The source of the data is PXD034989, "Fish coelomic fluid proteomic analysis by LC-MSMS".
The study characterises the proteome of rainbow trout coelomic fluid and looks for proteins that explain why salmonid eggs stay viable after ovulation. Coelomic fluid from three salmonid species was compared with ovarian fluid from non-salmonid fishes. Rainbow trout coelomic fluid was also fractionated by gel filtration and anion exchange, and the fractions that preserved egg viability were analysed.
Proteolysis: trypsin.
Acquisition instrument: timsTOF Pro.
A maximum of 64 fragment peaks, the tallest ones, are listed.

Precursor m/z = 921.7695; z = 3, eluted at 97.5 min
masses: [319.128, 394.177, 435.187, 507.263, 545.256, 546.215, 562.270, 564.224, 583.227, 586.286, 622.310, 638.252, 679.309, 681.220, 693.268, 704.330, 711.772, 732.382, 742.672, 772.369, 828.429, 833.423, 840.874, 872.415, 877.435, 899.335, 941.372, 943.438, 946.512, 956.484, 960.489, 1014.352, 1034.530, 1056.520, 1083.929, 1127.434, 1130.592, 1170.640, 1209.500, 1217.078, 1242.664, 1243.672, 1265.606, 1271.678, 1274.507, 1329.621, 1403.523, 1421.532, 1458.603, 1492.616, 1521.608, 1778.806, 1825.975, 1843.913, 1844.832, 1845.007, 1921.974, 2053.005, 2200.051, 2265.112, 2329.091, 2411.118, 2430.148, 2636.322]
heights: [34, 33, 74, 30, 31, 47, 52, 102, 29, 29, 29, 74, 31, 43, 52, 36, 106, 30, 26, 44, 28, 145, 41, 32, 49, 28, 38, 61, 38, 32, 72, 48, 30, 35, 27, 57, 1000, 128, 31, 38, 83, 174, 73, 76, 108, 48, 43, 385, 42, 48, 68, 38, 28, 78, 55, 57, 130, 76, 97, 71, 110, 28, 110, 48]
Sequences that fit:
* DAFTEM(+15.99)MGDIFM(+15.99)VIPSITVASYHR (low)
* DAFTEMM(+15.99)GDIFM(+15.99)VIPSITVASYHR (low)
Identified fragments (top candidate): 562.270 is y4; 732.382 is y6; 833.423 is y7; 946.512 is y8; 1130.592 is y10; 1243.672 is y11; 1921.974 is y17; 2053.005 is y18; 2200.051 is y19; 2329.091 is y20; 2430.148 is y21; 435.187 is b4; 564.224 is b5; 899.335 is b8; 1014.352 is b9; 1127.434 is b10; 1274.507 is b11; 1421.532 is b12; 546.215 is b5-H2O; 1403.523 is b12-H2O; 394.177 is int FM(+15.99)V; 507.263 is int IFM(+15.99)V